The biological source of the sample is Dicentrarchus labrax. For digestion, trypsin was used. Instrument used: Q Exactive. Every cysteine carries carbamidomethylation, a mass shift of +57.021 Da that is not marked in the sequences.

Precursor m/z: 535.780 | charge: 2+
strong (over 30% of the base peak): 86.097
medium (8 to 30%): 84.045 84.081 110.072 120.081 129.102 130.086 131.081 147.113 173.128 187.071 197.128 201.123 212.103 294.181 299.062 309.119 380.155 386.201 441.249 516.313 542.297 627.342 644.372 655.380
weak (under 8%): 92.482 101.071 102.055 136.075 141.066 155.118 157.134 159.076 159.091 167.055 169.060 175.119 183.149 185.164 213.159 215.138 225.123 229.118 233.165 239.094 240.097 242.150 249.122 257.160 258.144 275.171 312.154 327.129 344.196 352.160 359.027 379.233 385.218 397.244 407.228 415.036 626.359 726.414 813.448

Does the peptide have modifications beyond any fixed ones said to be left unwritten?
No, there is none to report.

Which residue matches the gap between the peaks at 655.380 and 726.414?
A gap of 71.034 fits alanine (A), residue mass 71.037.

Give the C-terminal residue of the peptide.
The residue is lysine (K).

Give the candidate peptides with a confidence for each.
EGASALTFFK (almost certain)

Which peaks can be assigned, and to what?
84.045 -> E-H2O immonium | 84.081 -> K-NH3 immonium | 86.097 -> L/I immonium | 102.055 -> a1 | 120.081 -> F immonium | 129.102 -> y1-H2O | 130.086 -> y1-NH3 | 147.113 -> y1 | 159.076 -> a2 | 169.060 -> b2-H2O | 187.071 -> b2 | 197.128 -> internal LT-H2O | 215.138 -> internal LT | 240.097 -> b3-H2O | 249.122 -> internal TF | 294.181 -> y2 | 327.129 -> b4-H2O | 407.228 -> y7^2+ | 441.249 -> y3 | 542.297 -> y4 | 655.380 -> y5 | 726.414 -> y6 | 813.448 -> y7

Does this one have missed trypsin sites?
No site was missed.

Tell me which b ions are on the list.
b2.

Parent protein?
UDP-glucuronosyltransferase (ugt5d1, A0A8C4DWD0), residues 102 to 111.